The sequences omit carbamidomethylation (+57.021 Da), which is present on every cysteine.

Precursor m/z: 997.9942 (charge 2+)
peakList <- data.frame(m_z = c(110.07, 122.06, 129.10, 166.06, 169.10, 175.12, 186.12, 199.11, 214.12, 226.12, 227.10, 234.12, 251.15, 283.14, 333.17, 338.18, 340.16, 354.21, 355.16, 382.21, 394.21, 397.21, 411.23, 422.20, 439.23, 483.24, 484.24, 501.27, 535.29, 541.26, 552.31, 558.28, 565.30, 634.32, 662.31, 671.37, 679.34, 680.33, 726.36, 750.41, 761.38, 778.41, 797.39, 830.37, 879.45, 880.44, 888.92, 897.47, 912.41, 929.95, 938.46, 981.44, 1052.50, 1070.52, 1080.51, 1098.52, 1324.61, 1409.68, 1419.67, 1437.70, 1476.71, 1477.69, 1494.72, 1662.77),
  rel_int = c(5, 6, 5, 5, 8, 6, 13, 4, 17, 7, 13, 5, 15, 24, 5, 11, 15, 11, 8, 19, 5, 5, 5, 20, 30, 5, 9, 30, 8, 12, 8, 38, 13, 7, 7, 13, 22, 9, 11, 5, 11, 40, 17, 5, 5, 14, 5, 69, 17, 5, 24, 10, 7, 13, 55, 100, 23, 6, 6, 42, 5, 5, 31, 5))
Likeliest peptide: IHSYGPAADSVPELGPANVT
Confidence: 95%
Also possible: none found
Modified residues: none; Matched intensity: 74%; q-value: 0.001; From protein: GIY-YIG domain-containing protein (AXG93_4295s1590, A0A176WC33); Protein's organism: Marchantia polymorpha; Neutral mass: 1993.974 Da; Peptide ends: one end was not made by the enzyme; Order taken from the database: I1-H2, Y4-A7, S10-V11, P12-E13, P16-A17
Peak assignments: b11 at 1098.52; y9 at 897.47; b11-H2O at 1080.51; b14 at 1437.70; y6 at 558.28; b15 at 1494.72; y5 at 501.27; internal PAN at 283.14; b19(2+) at 938.46; b13 at 1324.61; internal PANV at 382.21; b8 at 797.39; b9 at 912.41; internal NV at 214.12; b2 at 251.15; y9-NH3 at 880.44; a11 at 1070.52; internal NV-CO at 186.12; internal PELGPA at 565.30; y7 at 671.37; internal PE at 227.10; y6-NH3 at 541.26; b7 at 726.36; b3 at 338.18; b10-H2O at 981.44; y5-NH3 at 484.24; internal PA at 169.10; internal PAAD at 355.16; internal GPA at 226.12; b14-H2O at 1419.67; b18(2+) at 888.92; b19-NH3(2+) at 929.95; Imm-H at 110.07; internal PELG at 397.21; y3 at 333.17; b4-H2O at 483.24; y16-NH3 at 1477.69; b15-H2O at 1476.71; y9-H2O at 879.45; internal PE-CO at 199.11

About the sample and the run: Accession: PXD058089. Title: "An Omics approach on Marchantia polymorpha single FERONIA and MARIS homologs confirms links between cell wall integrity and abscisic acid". Organism: Marchantia polymorpha. The sample: run type: fraction series; material: thallus with rhizoids; pooled conditions: Tak-1, Tak-2, Mpfer-1, Mpmri-1; extract: strong cation exchange fractionation; fraction: SCX fraction 7. Digest: trypsin. These are HCD spectra acquired on Q Exactive Plus.